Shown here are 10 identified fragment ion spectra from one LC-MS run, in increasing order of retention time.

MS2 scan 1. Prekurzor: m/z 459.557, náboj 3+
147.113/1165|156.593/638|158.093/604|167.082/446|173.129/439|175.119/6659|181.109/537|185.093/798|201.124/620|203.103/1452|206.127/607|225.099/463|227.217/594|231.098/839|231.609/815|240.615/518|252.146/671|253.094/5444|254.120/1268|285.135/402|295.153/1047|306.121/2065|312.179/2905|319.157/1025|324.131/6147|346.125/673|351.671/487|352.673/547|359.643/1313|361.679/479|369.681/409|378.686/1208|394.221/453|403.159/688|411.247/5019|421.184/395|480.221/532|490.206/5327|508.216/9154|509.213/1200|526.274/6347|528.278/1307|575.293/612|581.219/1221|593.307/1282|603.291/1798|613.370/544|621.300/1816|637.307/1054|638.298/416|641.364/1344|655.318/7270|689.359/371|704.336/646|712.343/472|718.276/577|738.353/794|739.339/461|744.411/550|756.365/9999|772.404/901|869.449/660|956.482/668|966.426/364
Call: HDAPSITEDVHR
Confidence: very strong, 99%
Modifications: none
Monoisotopic mass: 1375.6480 Da
Residues whose order the peaks leave open: H1-D2
Ions assigned: 156.593 y2++, 158.093 y1-NH3, 167.082 int. PS-H2O, 173.129 int. SI-CO, 175.119 y1, 185.093 int. PS, 201.124 int. SI, 203.103 int. TE-CO, 206.127 y3++, 225.099 a2, 231.098 int. TE, 253.094 b2, 295.153 y2-NH3, 306.121 b3-H2O, 312.179 y2, 319.157 y5-H2O++, 324.131 b3, 346.125 int. TED, 352.673 b7-H2O++, 361.679 b7++, 369.681 y6-H2O++, 378.686 y6++, 394.221 y3-NH3, 411.247 y3, 421.184 b4, 480.221 a5, 490.206 b5-H2O, 508.216 b5, 526.274 y4, 593.307 a6, 603.291 b6-H2O, 621.300 b6, 637.307 y5-H2O, 655.318 y5, 704.336 b7-H2O, 738.353 y6-H2O, 739.339 y6-NH3, 756.365 y6, 869.449 y7, 956.482 y8, 966.426 b9

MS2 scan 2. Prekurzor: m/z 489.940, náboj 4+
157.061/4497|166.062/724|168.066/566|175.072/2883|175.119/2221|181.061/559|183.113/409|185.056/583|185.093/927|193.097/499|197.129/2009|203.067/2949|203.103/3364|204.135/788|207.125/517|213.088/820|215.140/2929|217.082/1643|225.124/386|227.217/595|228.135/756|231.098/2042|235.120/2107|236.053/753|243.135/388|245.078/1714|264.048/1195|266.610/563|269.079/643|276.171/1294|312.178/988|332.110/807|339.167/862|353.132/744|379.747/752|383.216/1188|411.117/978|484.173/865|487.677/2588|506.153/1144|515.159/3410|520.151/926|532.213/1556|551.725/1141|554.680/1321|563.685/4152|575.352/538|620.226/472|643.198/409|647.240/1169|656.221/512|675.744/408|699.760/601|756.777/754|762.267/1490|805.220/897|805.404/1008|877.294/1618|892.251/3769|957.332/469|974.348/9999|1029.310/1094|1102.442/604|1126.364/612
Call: SDELNC[+45.9877]FKPDDDC[+45.9877]AHR
Confidence: strong, 90%
Ions assigned: 175.072 a2, 175.119 y1, 185.056 b2-H2O, 203.067 b2, 266.610 y4++, 312.178 y2, 332.110 b3, 383.216 y3, 411.117 int. NC[+45.9877]F, 487.677 y8++, 532.213 y4, 551.725 y9++, 647.240 y5, 699.760 y11++, 756.777 y12++, 762.267 y6, 877.294 y7, 974.348 y8, 1102.442 y9

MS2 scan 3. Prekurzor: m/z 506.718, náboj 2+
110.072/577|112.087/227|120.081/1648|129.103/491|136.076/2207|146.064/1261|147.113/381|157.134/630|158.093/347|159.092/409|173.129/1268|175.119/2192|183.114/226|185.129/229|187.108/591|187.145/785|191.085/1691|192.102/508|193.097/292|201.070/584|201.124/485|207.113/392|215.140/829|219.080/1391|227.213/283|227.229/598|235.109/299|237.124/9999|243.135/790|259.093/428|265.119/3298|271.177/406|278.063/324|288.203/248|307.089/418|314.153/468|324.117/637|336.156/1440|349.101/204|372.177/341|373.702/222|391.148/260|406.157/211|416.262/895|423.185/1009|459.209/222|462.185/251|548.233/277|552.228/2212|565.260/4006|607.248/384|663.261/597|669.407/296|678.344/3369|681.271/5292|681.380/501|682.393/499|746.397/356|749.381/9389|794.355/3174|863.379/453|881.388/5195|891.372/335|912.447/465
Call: MSIEEVC[+45.9877]R
Confidence: strong, 90%
Ions assigned: 112.087 R-NH3 immonium, 158.093 y1-NH3, 175.119 y1, 191.085 a2, 201.070 b2-H2O, 219.080 b2, 307.089 y2-NH3, 314.153 b3-H2O, 324.117 y2, 372.177 int. IEE, 406.157 y3-NH3, 423.185 y3, 459.209 int. SIEE, 552.228 y4, 663.261 y5-H2O, 681.271 y5, 794.355 y6, 863.379 y7-H2O, 881.388 y7

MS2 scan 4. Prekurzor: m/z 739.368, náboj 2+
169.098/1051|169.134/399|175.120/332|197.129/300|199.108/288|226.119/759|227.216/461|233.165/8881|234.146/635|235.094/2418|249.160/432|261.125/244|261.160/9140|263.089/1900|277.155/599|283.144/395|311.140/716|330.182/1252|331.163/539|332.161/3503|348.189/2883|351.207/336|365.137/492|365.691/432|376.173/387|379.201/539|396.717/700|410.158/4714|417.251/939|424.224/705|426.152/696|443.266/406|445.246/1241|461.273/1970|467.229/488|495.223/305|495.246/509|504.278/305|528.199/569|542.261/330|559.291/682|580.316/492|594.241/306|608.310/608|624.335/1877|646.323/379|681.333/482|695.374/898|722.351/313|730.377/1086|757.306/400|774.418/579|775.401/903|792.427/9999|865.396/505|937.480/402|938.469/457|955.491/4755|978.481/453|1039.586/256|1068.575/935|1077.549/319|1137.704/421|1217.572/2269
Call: FLC[+45.9877]IYPAYINSK
Confidence: strong, 90%
Ions assigned: 169.098 int. PA, 233.165 a2, 234.146 y2, 235.094 int. LC[+45.9877]-CO, 249.160 int. IY-CO, 261.125 int. YP, 261.160 b2, 263.089 int. LC[+45.9877], 277.155 int. IY, 330.182 y3-H2O, 331.163 y3-NH3, 332.161 int. YPA, 348.189 y3, 376.173 int. LC[+45.9877]I, 396.717 y7++, 410.158 b3, 426.152 int. C[+45.9877]IY, 443.266 y4-H2O, 445.246 int. IYPA, 461.273 y4, 495.223 int. YPAY, 559.291 int. PAYIN, 624.335 y5, 646.323 int. PAYINS, 695.374 y6, 774.418 y7-H2O, 775.401 y7-NH3, 792.427 y7, 937.480 y8-H2O, 938.469 y8-NH3, 955.491 y8, 1068.575 y9, 1217.572 y10

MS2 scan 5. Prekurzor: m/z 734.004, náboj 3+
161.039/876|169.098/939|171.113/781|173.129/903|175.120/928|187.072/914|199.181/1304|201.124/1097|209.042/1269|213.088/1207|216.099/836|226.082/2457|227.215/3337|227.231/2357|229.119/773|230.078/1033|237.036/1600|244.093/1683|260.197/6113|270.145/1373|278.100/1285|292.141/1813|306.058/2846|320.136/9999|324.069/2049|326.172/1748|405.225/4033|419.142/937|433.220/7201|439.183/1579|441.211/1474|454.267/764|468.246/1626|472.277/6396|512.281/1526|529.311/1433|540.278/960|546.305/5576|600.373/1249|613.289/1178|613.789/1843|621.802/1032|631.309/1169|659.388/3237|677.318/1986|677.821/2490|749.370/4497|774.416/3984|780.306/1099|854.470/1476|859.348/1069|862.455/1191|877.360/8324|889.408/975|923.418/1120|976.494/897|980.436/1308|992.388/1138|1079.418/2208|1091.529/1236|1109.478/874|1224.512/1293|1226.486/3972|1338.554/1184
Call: [-17.0265]-QAHILLDC[+45.9877]GEDNIC[+45.9877]KPDLK
Confidence: strong, 90%
Ions assigned: 187.072 int. GE, 201.124 int. LD-CO, 213.088 int. PD, 229.119 int. LD, 230.078 int. DN, 260.197 y2, 278.100 int. C[+45.9877]K, 292.141 a3, 320.136 b3, 326.172 int. PDL, 405.225 a4, 433.220 b4, 454.267 y4-H2O, 472.277 y4, 546.305 b5, 600.373 y5, 659.388 b6, 749.370 y6, 774.416 b7, 862.455 y7, 923.418 b8, 976.494 y8, 980.436 b9, 1091.529 y9, 1109.478 b10, 1224.512 b11, 1338.554 b12

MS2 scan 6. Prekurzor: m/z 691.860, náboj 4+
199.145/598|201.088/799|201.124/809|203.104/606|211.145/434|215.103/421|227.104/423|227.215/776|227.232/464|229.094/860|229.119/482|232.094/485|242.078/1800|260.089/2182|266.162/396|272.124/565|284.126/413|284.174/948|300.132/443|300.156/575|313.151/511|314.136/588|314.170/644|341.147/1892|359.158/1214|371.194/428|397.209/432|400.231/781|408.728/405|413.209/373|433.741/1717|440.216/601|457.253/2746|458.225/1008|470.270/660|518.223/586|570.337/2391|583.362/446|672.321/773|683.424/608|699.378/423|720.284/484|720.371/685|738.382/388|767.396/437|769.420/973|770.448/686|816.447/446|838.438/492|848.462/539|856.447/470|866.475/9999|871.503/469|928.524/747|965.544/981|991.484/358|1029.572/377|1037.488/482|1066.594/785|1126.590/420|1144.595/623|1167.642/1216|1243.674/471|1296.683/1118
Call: DGSVVVDLAAEAGGNIETTVPGELSVHK
Confidence: very strong, 99%
Modifications: none
Monoisotopic mass: 2763.3927 Da
Residues whose order the peaks leave open: D1-S3, V6-D7, L8-A9, A10-I16, G22-E23, S25-V26, H27-K28
Ions assigned: 199.145 int. VV, 201.088 int. AE, 201.124 int. TV, 203.104 int. TT, 215.103 int. VD, 229.094 int. GGN, 229.119 int. DL, 232.094 a3, 242.078 b3-H2O, 260.089 b3, 266.162 y2-H2O, 272.124 int. AAE, 284.126 int. PGE, 284.174 y2, 300.132 int. AGGN, 300.156 int. DLA, 314.170 int. VVD, 341.147 b4-H2O, 359.158 b4, 371.194 int. DLAA, 397.209 int. PGEL, 433.741 y8++, 440.216 b5-H2O, 458.225 b5, 470.270 y4, 583.362 y5, 672.321 b7, 767.396 b8-H2O, 769.420 y7, 838.438 b9-H2O, 848.462 y8-H2O, 856.447 b9, 866.475 y8, 965.544 y9, 1066.594 y10, 1167.642 y11, 1296.683 y12

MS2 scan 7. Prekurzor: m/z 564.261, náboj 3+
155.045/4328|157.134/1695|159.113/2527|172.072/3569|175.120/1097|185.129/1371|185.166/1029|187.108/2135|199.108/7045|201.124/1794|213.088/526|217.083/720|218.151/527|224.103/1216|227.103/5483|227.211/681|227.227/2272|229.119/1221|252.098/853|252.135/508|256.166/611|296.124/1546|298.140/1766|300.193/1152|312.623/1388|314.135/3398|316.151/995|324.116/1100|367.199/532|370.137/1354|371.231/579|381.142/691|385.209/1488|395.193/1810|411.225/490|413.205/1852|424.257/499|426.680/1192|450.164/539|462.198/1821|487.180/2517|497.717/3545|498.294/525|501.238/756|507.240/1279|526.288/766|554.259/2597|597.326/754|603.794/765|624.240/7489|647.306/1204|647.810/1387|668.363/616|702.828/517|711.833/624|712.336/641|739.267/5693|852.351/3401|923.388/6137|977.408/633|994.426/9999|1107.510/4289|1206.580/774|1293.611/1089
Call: GNPESVIAAIDHYC[+45.9877]R
Confidence: strong, 90%
Ions assigned: 155.045 b2-NH3, 157.134 int. IA-CO, 159.113 int. SV-CO, 172.072 b2, 175.120 y1, 185.129 int. IA, 187.108 int. SV, 199.108 int. PE-CO, 201.124 int. ID-CO, 217.083 int. ES, 227.103 int. PE, 229.119 int. ID, 252.098 b3-NH3, 256.166 int. IAA, 296.124 int. PES-H2O, 298.140 int. ESV-H2O, 300.193 int. SVI, 312.623 y4++, 314.135 int. PES, 316.151 int. ESV, 324.116 y2, 370.137 y5++, 371.231 int. SVIA, 381.142 b4-NH3, 413.205 int. PESV, 426.680 y6++, 462.198 y7++, 487.180 y3, 497.717 y8++, 507.240 y13+++, 526.288 int. PESVI, 554.259 y9++, 597.326 int. PESVIA, 603.794 y10++, 624.240 y4, 647.306 y11++, 647.810 y11++ isotope, 702.828 y12-H2O++, 711.833 y12++, 712.336 y12++ isotope, 739.267 y5, 852.351 y6, 923.388 y7, 977.408 y8-NH3, 994.426 y8, 1107.510 y9, 1206.580 y10, 1293.611 y11

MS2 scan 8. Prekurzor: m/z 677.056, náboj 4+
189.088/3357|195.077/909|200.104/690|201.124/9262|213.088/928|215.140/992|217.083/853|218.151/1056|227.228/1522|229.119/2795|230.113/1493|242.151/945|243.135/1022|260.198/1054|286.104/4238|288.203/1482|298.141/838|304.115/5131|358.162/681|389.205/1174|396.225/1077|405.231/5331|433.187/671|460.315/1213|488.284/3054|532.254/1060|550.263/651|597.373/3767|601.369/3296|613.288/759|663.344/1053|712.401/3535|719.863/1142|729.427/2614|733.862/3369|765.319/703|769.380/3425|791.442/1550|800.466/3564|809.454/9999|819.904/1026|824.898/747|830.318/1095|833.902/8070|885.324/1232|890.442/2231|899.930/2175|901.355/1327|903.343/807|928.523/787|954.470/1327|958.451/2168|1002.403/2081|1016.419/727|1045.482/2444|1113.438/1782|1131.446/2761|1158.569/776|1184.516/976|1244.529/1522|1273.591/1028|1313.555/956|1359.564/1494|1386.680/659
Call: STDIETAC[+45.9877]EHSVLDLSC[+45.9877]PDHTVIK
Confidence: strong, 90%
Ions assigned: 189.088 b2, 260.198 y2, 286.104 b3-H2O, 304.115 b3, 358.162 int. DIE, 396.225 y7-H2O++, 405.231 y7++, 460.315 y4, 550.263 int. PDHTV, 597.373 y5, 663.344 int. PDHTVI, 712.401 y6, 765.319 b14-H2O++, 791.442 y7-H2O, 809.454 y7, 958.451 y8, 1045.482 y9, 1158.569 y10, 1273.591 y11, 1386.680 y12
Apparently also in the isolation window: KLEGDSTELHDQIAELQAQIAELR/4 at m/z 677.60, with 288.203 y2, 488.284 y4, 601.369 y5, 729.427 y6, 800.466 y7, 928.523 y8

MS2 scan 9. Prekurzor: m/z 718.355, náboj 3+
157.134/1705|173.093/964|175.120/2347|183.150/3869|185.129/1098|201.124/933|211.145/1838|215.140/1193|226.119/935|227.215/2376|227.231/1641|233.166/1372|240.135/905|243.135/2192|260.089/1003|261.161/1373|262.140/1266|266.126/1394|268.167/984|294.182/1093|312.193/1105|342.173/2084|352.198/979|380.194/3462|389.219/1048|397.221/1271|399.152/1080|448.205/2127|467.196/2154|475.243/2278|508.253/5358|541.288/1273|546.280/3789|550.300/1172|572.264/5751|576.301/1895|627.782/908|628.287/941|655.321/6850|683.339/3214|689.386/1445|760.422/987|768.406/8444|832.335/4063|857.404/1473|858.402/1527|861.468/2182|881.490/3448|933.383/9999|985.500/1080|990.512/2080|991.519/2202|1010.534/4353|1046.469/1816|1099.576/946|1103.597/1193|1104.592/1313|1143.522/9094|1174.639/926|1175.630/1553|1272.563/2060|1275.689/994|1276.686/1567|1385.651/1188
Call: [+42.0106]-SLHQFLLEPITC[+45.9877]HAWNR
Confidence: strong, 90%
Ions assigned: 175.120 y1, 183.150 int. PI-CO, 211.145 int. PI, 215.140 a2, 233.166 int. FL-CO, 243.135 b2, 261.161 int. FL, 266.126 int. HQ, 294.182 int. PIT-H2O, 312.193 int. PIT, 342.173 y5++, 352.198 a3, 380.194 b3, 389.219 int. QFL, 467.196 y7++, 475.243 y3, 508.253 b4, 546.280 y4, 572.264 y9++, 627.782 y10-H2O++, 628.287 y10-H2O++ isotope, 655.321 b5, 683.339 y5, 768.406 b6, 832.335 y6, 881.490 b7, 933.383 y7, 1010.534 b8, 1046.469 y8, 1143.522 y9, 1272.563 y10, 1385.651 y11

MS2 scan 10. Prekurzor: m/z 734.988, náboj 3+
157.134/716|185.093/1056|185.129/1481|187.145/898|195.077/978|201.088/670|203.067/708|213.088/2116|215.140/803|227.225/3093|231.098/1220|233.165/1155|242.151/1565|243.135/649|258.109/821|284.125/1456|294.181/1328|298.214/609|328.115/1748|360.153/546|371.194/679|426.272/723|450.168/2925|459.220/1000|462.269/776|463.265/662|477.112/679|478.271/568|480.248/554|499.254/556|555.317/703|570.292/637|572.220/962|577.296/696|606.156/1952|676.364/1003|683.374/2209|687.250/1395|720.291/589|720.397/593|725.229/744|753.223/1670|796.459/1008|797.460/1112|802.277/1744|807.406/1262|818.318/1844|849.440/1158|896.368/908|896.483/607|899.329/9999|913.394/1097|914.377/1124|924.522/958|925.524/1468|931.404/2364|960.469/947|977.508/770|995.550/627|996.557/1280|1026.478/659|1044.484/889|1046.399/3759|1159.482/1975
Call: TSGNVEDDLIIFPDDC[+45.9877]EFK
Confidence: strong, 90%
Ions assigned: 185.093 int. PD-CO, 213.088 int. PD, 294.181 y2, 328.115 int. PDD, 360.153 b4, 450.168 y7++, 459.220 b5, 477.112 int. PDDC[+45.9877], 572.220 y4, 606.156 int. PDDC[+45.9877]E, 687.250 y5, 753.223 int. PDDC[+45.9877]EF, 802.277 y6, 818.318 b8, 899.329 y7, 913.394 b9-H2O, 914.377 b9-NH3, 931.404 b9, 1026.478 b10-H2O, 1044.484 b10, 1046.399 y8, 1159.482 y9

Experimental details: Species: Danio rerio. The enzyme used for digestion was trypsin. Fragmentation: HCD.